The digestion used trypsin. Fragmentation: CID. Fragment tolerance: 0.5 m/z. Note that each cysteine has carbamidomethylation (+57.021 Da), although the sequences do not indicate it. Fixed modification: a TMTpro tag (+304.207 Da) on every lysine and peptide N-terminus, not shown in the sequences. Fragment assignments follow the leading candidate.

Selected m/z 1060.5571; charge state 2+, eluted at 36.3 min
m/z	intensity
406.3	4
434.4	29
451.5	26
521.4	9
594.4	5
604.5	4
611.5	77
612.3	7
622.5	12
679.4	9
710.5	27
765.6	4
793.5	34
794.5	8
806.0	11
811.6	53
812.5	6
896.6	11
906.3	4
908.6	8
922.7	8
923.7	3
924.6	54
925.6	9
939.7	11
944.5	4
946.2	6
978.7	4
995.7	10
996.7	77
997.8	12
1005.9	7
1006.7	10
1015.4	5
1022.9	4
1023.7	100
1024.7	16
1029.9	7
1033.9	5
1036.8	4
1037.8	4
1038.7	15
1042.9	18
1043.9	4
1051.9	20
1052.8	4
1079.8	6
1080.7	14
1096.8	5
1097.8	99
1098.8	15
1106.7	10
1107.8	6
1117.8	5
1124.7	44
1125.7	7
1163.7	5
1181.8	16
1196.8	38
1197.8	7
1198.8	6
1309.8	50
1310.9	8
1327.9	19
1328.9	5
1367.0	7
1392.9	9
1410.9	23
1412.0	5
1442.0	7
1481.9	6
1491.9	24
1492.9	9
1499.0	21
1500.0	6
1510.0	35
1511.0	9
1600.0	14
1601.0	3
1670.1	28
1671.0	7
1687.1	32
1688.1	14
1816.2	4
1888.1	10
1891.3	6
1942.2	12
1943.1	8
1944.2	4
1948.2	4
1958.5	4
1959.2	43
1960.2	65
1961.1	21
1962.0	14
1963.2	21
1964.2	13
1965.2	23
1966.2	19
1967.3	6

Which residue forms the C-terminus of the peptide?
Lysine, i.e. K.

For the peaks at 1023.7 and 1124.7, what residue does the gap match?
A difference of 101.0 is observed; it matches threonine (T), residue mass 101.0.

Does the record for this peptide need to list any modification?
None to report.

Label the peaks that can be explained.
451.5 → y1
611.5 → y2
710.5 → y3
811.6 → y4
939.7 → y5
996.7 → y6
1097.8 → y7
1196.8 → y8
1327.9 → y9
1442.0 → y10
1499.0 → y11
1600.0 → y12
1687.1 → y13
434.4 → b1
521.4 → b2
622.5 → b3
679.4 → b4
793.5 → b5
924.6 → b6
1023.7 → b7
1124.7 → b8
1181.8 → b9
1309.8 → b10
1410.9 → b11
1510.0 → b12
922.7 → y5-NH3
978.7 → y6-H2O
1079.8 → y7-H2O
1080.7 → y7-NH3
604.5 → b3-H2O
1006.7 → b7-NH3
1106.7 → b8-H2O
1163.7 → b9-H2O
1392.9 → b11-H2O
1491.9 → b12-H2O
406.3 → a1
765.6 → a5
896.6 → a6
995.7 → a7
1096.8 → a8
1670.1 → b13 or y13-NH3
1051.9 → prec-H2O²⁺
612.3 → y2 isotope
794.5 → b5 isotope
812.5 → y4 isotope
923.7 → y5-NH3 isotope
925.6 → b6 isotope
997.8 → y6 isotope
1024.7 → b7 isotope
1098.8 → y7 isotope
1125.7 → b8 isotope
1197.8 → y8 isotope
1328.9 → y9 isotope
1412.0 → b11 isotope
1492.9 → b12-H2O isotope
1500.0 → y11 isotope
1511.0 → b12 isotope
1601.0 → y12 isotope
1688.1 → y13 isotope

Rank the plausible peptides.
ESTGNMVTGQTVCK
ID confidence: high, 99%

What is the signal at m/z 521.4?
For m/z 521.4, the assignment is b2: the first 2 residues (ES), charge 1+.

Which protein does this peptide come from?
Condensin complex subunit 1 (NCAPD2, Q15021), residues 584 to 597.